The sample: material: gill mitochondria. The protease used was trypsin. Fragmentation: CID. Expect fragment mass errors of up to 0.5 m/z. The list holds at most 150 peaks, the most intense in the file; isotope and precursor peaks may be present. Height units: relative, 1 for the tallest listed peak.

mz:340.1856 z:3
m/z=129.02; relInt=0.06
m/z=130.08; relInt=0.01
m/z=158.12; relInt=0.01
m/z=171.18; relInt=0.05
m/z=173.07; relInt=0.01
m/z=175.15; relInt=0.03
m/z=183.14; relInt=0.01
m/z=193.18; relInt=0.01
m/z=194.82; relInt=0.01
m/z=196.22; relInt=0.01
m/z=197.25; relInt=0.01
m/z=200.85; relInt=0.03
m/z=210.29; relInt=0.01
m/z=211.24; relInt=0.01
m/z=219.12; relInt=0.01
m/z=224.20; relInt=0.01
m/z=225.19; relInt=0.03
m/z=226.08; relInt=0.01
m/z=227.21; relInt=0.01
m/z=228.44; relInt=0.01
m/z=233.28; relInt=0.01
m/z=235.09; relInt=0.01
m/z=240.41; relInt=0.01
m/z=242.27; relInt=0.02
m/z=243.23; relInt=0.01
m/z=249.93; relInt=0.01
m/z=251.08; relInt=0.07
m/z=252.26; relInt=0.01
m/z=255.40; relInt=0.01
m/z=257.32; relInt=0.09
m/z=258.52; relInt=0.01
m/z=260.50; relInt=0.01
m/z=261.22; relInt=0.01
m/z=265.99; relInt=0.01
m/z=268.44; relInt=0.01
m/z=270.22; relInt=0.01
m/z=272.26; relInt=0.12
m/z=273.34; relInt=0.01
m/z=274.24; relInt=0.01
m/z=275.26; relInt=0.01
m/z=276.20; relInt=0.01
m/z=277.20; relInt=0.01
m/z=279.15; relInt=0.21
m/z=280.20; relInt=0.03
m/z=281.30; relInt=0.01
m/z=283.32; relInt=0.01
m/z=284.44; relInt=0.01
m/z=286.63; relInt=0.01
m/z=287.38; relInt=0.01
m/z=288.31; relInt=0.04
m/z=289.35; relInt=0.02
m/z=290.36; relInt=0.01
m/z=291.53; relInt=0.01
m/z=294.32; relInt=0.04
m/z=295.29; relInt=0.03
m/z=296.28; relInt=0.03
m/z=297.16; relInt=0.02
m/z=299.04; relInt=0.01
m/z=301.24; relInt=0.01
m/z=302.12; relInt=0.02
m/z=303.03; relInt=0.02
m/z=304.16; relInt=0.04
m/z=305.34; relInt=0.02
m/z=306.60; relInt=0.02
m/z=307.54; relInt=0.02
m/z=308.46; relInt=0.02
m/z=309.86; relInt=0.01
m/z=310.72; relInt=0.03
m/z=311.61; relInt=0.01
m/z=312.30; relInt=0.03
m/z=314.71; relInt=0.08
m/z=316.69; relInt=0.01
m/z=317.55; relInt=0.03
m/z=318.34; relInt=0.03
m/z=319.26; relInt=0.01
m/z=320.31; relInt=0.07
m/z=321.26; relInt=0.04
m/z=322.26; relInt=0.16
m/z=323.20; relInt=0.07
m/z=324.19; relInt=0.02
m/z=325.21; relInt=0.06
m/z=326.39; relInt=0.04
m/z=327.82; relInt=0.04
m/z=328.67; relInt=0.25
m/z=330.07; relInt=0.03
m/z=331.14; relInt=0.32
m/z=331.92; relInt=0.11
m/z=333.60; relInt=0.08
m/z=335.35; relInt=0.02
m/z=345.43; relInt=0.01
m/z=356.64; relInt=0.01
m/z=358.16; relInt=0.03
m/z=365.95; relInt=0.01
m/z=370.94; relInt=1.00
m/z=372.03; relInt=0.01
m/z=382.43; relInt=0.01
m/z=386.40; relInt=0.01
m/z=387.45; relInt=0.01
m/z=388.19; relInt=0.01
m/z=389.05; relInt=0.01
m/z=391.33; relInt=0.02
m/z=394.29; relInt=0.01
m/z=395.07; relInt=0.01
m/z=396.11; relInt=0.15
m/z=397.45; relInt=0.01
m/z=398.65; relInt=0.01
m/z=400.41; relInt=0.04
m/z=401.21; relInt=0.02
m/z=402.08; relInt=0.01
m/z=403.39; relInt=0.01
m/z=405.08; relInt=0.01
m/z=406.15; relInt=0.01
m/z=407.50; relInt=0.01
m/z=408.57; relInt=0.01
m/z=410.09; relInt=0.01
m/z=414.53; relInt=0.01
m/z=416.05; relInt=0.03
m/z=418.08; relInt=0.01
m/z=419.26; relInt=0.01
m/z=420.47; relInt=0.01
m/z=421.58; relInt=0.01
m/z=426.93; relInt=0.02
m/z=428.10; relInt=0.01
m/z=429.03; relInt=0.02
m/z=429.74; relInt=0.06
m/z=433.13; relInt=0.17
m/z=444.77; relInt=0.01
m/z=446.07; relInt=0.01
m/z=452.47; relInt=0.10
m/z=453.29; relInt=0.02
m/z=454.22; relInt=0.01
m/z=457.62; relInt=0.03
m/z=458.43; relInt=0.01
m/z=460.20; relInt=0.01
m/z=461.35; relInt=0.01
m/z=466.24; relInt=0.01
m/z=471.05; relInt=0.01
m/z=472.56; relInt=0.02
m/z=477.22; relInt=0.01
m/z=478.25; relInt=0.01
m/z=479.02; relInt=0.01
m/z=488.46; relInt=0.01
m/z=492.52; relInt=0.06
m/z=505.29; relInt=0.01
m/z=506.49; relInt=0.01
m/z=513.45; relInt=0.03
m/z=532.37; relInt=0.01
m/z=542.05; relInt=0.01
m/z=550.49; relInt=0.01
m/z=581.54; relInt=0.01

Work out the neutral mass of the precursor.
That works out to 1017.535 Da: (m/z − 1.00728) × 3.

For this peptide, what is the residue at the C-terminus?
Residue: arginine (R).

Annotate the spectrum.
y1 = 175.15, y2 = 272.26, y3 = 400.41, y4 = 513.45, y4(2+) = 257.32, y7(2+) = 370.94, y8(2+) = 452.47, b2 = 279.15, a3 = 322.26

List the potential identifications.
DM(diox)AGVLKPR - probable

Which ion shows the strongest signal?
The signal at m/z 370.94 corresponds to y7(2+), namely the last 7 residues (AGVLKPR), charge 2+.